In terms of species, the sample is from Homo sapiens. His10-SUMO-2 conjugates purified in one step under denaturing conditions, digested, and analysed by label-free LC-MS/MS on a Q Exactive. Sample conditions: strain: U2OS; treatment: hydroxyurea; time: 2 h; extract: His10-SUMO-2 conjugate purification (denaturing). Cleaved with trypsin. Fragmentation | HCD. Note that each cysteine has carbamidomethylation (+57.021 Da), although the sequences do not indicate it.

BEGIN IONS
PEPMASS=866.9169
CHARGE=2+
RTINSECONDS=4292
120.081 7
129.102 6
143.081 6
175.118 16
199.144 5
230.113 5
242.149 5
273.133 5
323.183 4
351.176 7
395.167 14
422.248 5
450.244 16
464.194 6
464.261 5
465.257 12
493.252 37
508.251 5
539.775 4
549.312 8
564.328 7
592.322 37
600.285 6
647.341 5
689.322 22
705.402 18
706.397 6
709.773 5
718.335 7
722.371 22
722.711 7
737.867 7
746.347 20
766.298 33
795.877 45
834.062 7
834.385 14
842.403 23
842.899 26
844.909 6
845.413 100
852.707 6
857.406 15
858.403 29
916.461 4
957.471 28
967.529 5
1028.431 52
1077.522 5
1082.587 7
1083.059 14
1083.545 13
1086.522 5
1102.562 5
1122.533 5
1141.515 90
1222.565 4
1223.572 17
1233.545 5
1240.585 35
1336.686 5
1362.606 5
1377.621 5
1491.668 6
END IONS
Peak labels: b1 143.081, y1 175.118, b2 242.149, internal VGGH 351.176, y3 464.194, a5 465.257, b5 493.252, a6 564.328, b6 592.322, y11 2+ 689.322, b7 705.402, y13 2+ 746.347, y6 766.298, y14 2+ 795.877, p-NH3 2+ 858.403, b9 967.529, y8 1028.431, y9 1141.515, y10-H2O 1222.565, y10-NH3 1223.572, y10 1240.585, y11 1377.621, y13 1491.668
Top candidate: [+43.0058]-VVGGHVLYVCAACER
Conf.: almost certain, 99%
Modifications: carbamylation on the N-terminus
Molecular formula: C73H117N23O22S2
Explained intensity: 53%
From protein: Zinc finger and BTB domain-containing protein 4 (ZBTB4, Q9P1Z0)
Order taken from the database: Y8-V9, C10-A12, C13-E14